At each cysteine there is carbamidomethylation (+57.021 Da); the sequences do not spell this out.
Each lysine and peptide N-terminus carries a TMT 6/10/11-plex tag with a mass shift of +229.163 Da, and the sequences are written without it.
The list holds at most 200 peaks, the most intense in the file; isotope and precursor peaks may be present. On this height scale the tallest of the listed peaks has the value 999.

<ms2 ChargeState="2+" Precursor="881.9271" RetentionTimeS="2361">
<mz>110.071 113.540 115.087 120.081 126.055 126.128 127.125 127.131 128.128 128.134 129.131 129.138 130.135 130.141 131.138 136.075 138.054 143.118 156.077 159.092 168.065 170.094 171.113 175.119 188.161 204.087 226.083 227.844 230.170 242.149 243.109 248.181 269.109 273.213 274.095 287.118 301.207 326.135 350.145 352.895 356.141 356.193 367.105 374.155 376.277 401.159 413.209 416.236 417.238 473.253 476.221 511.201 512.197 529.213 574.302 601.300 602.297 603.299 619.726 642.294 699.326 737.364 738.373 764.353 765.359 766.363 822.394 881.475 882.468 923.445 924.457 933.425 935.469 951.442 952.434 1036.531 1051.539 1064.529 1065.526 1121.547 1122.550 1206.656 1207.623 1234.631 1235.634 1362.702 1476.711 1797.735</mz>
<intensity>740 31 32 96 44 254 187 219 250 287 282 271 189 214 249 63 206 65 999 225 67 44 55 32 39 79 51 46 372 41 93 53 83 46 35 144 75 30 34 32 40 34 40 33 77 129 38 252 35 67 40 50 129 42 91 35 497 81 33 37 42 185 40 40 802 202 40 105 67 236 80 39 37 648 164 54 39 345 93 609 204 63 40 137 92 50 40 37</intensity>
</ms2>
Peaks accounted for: 156.08 = y1 +H; 287.12 = y2 +M; 401.16 = y3 +N; 529.21 = y4 +Q; 642.29 = y5 +L; 699.33 = y6 +G; 301.21 = b1 +A; 416.24 = b2 +D; 473.25 = b3 +G; 602.30 = b4 +E; 765.36 = b5 +Y; 951.44 = b6 +W; 1064.53 = b7 +L; 1121.55 = b8 +G; 1234.63 = b9 +L; 1362.70 = b10 +Q; 1476.71 = b11 +N; 269.11 = y2-H2O; 512.20 = y4-NH3; 933.43 = b6-H2O; 273.21 = a1; 574.30 = a4; 737.36 = a5; 923.45 = a6; 1036.53 = a7; 143.12 = internal LG-CO; 171.11 = internal LG; 242.15 = internal LQ; 243.11 = internal QN; 356.19 = internal LQN; 110.07 = imm(H); 136.08 = imm(Y); 159.09 = imm(W); 230.17 = cleaved tag; 126.13 = tag reporter; 127.13 = tag reporter; 127.13 = tag reporter; 128.13 = tag reporter; 128.13 = tag reporter; 129.13 = tag reporter; 129.14 = tag reporter; 130.14 = tag reporter; 130.14 = tag reporter; 131.14 = tag reporter; 417.24 = b2 M+1; 603.30 = b4 M+1; 738.37 = a5 M+1; 766.36 = b5 M+1; 1065.53 = b7 M+1; 1122.55 = b8 M+1; 1235.63 = b9 M+1
Match: ADGEYWLGLQNMH (confidence 99%)
Modifications: only the fixed ones
Calculated mass: 1761.8347 Da
Precursor mass error: +2.8 ppm
Bonds covered: 12 of 12
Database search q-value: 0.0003
Organism: Homo sapiens
Observed mass: 1761.840 Da
Peptide ends: one end was not made by the enzyme
Order not shown by the fragments: none

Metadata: Organism(s): Homo sapiens. Sample conditions: material: vitreous humor. Digestion of the proteins employed trypsin. Mass spectrometer: Orbitrap Exploris 480. Fragmentation method: HCD.